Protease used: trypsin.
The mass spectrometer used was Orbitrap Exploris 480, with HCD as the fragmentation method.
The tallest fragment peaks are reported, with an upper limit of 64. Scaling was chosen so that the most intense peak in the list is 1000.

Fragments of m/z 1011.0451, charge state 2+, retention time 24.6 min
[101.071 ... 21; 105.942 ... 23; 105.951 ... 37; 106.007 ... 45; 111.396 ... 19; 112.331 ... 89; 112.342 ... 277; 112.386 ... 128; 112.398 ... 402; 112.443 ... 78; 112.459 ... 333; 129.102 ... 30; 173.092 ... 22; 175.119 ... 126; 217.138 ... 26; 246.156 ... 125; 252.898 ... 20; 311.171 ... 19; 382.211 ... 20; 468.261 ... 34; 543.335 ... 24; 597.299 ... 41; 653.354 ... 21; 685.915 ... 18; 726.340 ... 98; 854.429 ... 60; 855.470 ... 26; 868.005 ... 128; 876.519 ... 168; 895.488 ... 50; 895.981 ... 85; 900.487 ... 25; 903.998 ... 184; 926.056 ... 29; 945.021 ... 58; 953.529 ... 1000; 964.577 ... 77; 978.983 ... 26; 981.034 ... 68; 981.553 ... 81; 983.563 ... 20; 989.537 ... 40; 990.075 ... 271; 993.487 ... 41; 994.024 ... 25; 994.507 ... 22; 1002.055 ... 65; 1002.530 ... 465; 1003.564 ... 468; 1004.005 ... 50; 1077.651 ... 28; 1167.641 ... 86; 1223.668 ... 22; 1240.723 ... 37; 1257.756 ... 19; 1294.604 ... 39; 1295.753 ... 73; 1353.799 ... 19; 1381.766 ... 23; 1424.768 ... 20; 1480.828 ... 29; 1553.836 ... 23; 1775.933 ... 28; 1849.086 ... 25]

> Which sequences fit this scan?
  DVPREEKPAVGQLLNEAR	firm, 99%

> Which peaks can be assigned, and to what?
Q immonium = 101.071, y1 = 175.119, y2 = 246.156, b4 = 468.261, b5 = 597.299, b6 = 726.340, b7 = 854.429, y15^2 = 855.470, y16-NH3^2 = 895.488, y8 = 900.487, y16^2 = 903.998, y17-NH3^2 = 945.021, y17^2 = 953.529, y9-H2O = 981.553, p-H2O^2 = 1002.055, p-NH3^2 = 1002.530, y11 = 1167.641, y12 = 1295.753, y13 = 1424.768, y14 = 1553.836, b16 = 1775.933

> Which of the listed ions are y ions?
y1, y2, y8, y11, y12, y13, y14, y15, y16 and y17.

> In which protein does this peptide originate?
Phenylalanine--tRNA ligase alpha subunit (pheS, B2UP39), residues 48 to 65.

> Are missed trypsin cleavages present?
Yes: after R4 (1 in all).

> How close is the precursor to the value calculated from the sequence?
Error +2.7 ppm vs. calculated m/z 1011.0424.